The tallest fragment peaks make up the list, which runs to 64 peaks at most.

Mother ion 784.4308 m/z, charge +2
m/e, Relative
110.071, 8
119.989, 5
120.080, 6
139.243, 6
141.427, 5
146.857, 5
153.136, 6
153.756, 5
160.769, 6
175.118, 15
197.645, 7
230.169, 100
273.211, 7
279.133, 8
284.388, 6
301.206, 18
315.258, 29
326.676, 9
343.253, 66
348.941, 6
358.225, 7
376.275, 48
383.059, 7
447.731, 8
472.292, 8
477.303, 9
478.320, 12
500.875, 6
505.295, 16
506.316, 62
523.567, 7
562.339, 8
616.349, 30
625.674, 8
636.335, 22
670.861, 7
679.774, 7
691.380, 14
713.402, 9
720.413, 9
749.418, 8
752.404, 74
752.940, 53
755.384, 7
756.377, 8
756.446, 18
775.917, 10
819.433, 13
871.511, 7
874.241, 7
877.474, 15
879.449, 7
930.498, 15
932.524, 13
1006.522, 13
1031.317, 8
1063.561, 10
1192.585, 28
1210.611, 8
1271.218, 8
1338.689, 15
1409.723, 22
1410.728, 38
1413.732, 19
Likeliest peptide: (+229.16)-AGFMLQEADK(+229.16)
Estimated confidence: 99%
Elemental formula: C64[13C]8H116N14[15N]2O20S
Calculated mass: 1566.8482 Da
Precursor mass error: -0.7 ppm
Matched intensity: 35%
Cleavages seen: 8 of 9
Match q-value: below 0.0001
Neutral mass: 1566.847 Da
Residues the ladder does not order: A8-D9
Annotation:
230.169 intact tag
376.275 y1
1192.585 b9
636.335 b4
301.206 b1
505.295 b3
877.474 b6
691.380 y4
932.524 y6
819.433 y5
1006.522 b7
1063.561 y7
775.917 precursor-NH3 2+
477.303 a3
562.339 y3
1210.611 y8
749.418 b5
358.225 b2
273.211 a1
120.080 Imm-F

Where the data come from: Sample origin: Felis catus. Conditions of this sample: material: kidney cortex. The proteins had been digested by trypsin. The instrument used was Orbitrap Fusion Lumos.